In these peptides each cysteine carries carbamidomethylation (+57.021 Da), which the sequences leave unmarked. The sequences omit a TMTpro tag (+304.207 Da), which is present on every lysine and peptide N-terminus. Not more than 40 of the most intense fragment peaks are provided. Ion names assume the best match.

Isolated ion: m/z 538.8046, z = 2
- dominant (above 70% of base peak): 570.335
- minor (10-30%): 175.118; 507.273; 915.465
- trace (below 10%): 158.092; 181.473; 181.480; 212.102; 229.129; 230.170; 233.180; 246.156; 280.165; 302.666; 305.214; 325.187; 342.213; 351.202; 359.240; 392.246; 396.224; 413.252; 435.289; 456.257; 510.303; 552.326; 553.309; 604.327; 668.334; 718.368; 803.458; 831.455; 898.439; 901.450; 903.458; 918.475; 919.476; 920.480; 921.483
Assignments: y5 570.34, b2 507.27, y1 175.12, b4 718.37, int PN 212.10, y5-NH3 553.31, int PNL 325.19, y4-NH3 456.26, y1-NH3 158.09, y3-NH3 342.21, y3 359.24, b1 392.25, b3 604.33, cleaved tag 305.21, y6-NH3 668.33, a5 803.46, y2 246.16, int PNLA 396.22, b5 831.46, y2-NH3 229.13
Possible sequences:
* SDPNLAR	confident
Elemental formula: C39[13C]7H78N12[15N]2O15 | Calculated mass: 1075.5947 Da | Mass error: -0.0 ppm | Share of listed intensity explained: 76% | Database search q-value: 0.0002 | Precursor neutral mass: 1075.595 Da

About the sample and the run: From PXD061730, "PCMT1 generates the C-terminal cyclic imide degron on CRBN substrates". Organisms in this study: Homo sapiens and Mus musculus. The sample: run type: fraction series; material: hippocampus; tmt channels: wild type and Crbn knockout mice (4 each); fraction: 10. Proteins were digested with trypsin. Run on Orbitrap Eclipse, fragmented with HCD.